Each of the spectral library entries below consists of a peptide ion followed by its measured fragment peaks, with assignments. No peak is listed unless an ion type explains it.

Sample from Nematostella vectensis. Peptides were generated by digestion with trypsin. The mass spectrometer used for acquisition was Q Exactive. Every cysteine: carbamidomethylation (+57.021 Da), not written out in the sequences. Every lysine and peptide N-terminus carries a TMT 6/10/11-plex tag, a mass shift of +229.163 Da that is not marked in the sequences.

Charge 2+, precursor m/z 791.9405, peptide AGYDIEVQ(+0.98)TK
102.055 5 E immonium
136.075 9 Y immonium
230.170 100 whole tag
273.212 11 a1
301.207 17 b1
358.228 9 b2
376.275 40 y1
477.323 21 y2
493.298 6 a3
521.293 7 b3
606.366 11 y3
636.317 59 b4
705.434 15 y4
749.401 11 b5
782.928 10 parent-H2O++
834.474 10 y5
850.452 5 a6
878.444 27 b6
947.560 24 y6
977.511 13 b7
1062.580 7 y7
1106.560 14 b8
1189.600 3 b9-H2O
1207.602 9 b9
1282.668 8 y9
How sure: high, 99%

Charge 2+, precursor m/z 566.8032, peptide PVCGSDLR
112.087 2 R-NH3 immonium
158.092 6 y1-NH3
175.118 25 y1
230.169 29 whole tag
271.175 7 y2-NH3
288.202 100 y2
398.295 5 a2
420.117 2 internal-CGSD
426.290 9 b2
547.281 1 y5
557.792 2 parent-H2O++
558.326 2 a3
586.321 4 b3
643.340 3 b4
690.284 1 y6-NH3
702.379 2 a5
707.311 2 y6
730.372 4 b5
806.379 1 y7
827.388 2 b6-H2O
845.399 56 b6
How sure: high, 99%